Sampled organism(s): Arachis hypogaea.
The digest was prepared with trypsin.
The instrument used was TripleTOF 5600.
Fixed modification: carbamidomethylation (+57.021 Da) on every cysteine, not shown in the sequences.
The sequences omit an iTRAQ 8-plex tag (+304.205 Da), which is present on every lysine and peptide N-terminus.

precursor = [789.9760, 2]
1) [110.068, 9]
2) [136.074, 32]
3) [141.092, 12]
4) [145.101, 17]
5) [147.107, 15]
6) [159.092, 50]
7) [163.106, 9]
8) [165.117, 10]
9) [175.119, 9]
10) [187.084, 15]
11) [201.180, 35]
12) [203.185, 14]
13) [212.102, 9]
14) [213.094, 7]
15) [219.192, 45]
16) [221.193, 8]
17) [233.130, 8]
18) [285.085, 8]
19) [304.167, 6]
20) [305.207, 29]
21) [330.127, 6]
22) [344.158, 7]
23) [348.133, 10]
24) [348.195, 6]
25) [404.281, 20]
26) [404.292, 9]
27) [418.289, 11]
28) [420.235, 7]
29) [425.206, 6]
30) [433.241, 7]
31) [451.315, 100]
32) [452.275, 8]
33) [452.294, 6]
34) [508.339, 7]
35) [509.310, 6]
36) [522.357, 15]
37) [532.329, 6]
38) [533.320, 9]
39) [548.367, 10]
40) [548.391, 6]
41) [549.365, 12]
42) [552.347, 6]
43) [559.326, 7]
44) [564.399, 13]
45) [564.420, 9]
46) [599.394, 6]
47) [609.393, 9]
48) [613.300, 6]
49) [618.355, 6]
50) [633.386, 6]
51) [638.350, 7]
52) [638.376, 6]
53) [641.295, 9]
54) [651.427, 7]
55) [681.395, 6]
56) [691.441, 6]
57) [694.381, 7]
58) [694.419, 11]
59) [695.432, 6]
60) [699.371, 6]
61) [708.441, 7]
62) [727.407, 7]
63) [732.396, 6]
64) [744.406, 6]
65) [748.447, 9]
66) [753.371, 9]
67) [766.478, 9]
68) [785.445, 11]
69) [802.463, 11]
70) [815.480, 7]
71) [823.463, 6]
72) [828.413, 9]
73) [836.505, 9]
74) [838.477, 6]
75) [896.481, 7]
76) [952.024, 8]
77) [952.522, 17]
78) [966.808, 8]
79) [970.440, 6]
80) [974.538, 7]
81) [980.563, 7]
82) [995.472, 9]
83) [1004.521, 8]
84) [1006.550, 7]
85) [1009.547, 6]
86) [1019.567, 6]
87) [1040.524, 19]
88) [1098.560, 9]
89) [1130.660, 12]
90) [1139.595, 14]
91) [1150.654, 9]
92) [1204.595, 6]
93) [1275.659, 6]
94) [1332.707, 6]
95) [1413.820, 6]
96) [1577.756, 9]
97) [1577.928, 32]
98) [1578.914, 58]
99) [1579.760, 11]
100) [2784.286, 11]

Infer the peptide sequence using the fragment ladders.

Precursor record: m/z 789.9760 | charge 2+ | neutral mass 1577.937 Da.

For the y series, read from the C-terminus and start from water plus a proton (19.018):
y1 451.315: +432.297 = K(+304.21)
y2 548.367: +97.052 = P
y3 695.432: +147.065 = F
Intact peptide (MH+) less the final y ion: 883.51 = an unassigned stretch

b ions, from the N-terminus, starting at a proton (1.007):
b1 404.281: +403.274 = V with the terminal +304.21
b3 638.376: +234.095 = a mass that would fit A + Y, or F + S, or H + P
b4 785.445: +147.069 = F

Across the two ladders, b 785.445 to the complement of y 695.432: 99.07 = V

The steps fix V<gap 234.095>FVFPK, where a mass stands for residues that they leave open.

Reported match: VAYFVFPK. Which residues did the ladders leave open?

The gap of 234.095 is AY, calculated 234.100.
The whole peptide comes to 1577.943 Da, against 1577.937 measured.

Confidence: highly likely
Marked peaks: 451.315 -> y1+ | 548.367 -> y2+ | 695.432 -> y3+ | 404.281 -> b1+ | 638.376 -> b3+ | 785.445 -> b4+ | 136.074 -> immonium Y